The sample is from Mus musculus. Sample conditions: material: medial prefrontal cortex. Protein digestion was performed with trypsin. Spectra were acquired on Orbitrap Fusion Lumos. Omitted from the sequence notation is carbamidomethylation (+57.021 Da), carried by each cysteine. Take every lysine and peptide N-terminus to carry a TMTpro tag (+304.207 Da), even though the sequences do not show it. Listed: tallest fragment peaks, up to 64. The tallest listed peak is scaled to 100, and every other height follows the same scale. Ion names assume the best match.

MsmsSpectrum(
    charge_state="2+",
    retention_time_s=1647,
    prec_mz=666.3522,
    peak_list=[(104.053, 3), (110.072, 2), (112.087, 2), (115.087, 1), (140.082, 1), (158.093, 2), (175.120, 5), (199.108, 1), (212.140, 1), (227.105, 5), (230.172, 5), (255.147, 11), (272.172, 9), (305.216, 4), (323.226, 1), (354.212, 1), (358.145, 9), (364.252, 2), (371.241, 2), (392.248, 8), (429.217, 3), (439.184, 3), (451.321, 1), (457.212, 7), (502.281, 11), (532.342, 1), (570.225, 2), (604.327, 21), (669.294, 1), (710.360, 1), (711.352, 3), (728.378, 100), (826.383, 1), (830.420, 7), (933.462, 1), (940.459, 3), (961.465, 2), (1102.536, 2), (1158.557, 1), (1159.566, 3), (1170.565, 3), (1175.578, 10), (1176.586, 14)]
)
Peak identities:
y(6): 728.38
b(3): 604.33
y(2)-NH3: 255.15
y(4): 502.28
PEM internal: 358.15
y(2): 272.17
b(1): 392.25
b(5): 830.42
PEMV internal: 457.21
PE internal: 227.11
y(1): 175.12
cleaved tag: 305.22
y(8): 940.46
y(6)-NH3: 711.35
PDPE internal: 439.18
Imm-M: 104.05
b(6): 961.47
PDPEM internal: 570.23
y(1)-NH3: 158.09
y(3): 371.24
a(1): 364.25
Imm-R-NH3: 112.09
y(7)-NH3: 826.38
PDPEMV internal: 669.29
y(6)-H2O: 710.36
PE-CO internal: 199.11
y(3)-NH3: 354.21
Peptide candidates:
  SPDPEMVPR (prob. 99%)
Formula: C51[13C]7H95N13[15N]2O18S
Share of listed intensity explained: 82%
Cleavages seen: 6 of 8
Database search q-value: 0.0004
Organism: Mus musculus
Order not shown by the fragments: P2-D3, P4-E5